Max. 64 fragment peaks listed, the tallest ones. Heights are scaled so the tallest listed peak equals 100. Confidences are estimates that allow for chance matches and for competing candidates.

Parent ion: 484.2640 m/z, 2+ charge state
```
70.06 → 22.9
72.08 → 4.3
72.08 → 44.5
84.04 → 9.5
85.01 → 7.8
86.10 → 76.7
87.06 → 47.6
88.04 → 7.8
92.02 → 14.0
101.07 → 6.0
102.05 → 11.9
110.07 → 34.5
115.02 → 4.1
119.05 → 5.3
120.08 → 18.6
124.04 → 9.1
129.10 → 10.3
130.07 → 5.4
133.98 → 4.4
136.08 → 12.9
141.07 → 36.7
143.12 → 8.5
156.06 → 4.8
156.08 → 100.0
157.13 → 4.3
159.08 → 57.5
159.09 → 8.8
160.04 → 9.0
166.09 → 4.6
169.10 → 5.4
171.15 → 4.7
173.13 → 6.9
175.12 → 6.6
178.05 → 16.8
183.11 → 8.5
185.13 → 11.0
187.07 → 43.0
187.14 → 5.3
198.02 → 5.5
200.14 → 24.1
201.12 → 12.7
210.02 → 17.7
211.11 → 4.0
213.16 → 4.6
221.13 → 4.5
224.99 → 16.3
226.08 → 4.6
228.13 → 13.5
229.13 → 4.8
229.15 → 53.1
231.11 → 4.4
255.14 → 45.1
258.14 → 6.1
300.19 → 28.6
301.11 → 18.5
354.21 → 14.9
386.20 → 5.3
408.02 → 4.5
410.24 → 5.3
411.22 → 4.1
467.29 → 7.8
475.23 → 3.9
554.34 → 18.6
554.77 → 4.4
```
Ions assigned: y1 (156.08) | imm(L/I) (86.10) | a2 (159.08) | imm(N) (87.06) | y2 (255.14) | imm(V) (72.08) | b2 (187.07) | imm(H) (110.07) | int(SLV) (300.19) | int(NL-CO) (200.14) | b3 (301.11) | y3 (354.21) | int(NL) (228.13) | int(LS) (201.12) | imm(E) (102.05) | imm(E-H2O) (84.04) | int(LS-H2O) (183.11) | y4 (467.29) | int(LS-CO) (173.13) | int(LV) (213.16)
Rank 1: GENLSLVVH 0.99
Chemical formula: C42H70N12O14
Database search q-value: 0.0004
Observed mass: 966.513 Da
Stretches of unproven order: G1-E2, L4-S5

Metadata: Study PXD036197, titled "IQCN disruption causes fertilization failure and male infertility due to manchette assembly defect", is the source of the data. Species of origin: Mus musculus. Sample conditions: strain: C57BL/6J; material: testis; time: 8 weeks of age; extract: calmodulin immunoprecipitation eluate. Cleavage enzyme: trypsin. Spectra from Q Exactive HF. Fragment m/z values are singly charged equivalents where a charge could be assigned, and as recorded otherwise.